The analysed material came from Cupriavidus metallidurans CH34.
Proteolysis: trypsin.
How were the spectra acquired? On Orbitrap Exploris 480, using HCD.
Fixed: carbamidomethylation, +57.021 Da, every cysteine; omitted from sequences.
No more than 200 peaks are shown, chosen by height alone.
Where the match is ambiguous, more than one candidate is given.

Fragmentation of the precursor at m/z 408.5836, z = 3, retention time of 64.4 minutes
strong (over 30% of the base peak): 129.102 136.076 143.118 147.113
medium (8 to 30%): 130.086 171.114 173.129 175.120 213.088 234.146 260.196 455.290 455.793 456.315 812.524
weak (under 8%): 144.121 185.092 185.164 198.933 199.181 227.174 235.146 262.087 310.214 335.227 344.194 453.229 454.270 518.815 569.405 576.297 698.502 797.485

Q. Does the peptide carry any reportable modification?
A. No modifications to list.

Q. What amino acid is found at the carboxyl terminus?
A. Lysine, i.e. K.

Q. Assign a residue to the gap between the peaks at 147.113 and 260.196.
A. The gap amounts to 113.083; the matching residue is leucine or isoleucine (L/I) at residue mass 113.084.

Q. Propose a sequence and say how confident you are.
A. GIGSPDKLPVLK [secure, 99%]

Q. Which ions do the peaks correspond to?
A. 129.102 (y1-H2O), 130.086 (y1-NH3), 143.118 (a2), 144.121 (a2 isotope), 147.113 (y1), 171.114 (b2), 185.092 (int(SP)), 213.088 (int(PD)), 260.196 (y2), 310.214 (int(LPV)), 455.290 (y8++), 455.793 (y8++ isotope), 456.315 (y4), 518.815 (y10-NH3++), 569.405 (y5), 812.524 (y7)

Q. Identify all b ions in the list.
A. b2.

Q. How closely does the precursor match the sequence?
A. By calculation the m/z is 408.5835, which means an error of +0.4 ppm.

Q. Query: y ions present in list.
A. y1, y2, y4, y5, y7 and y8.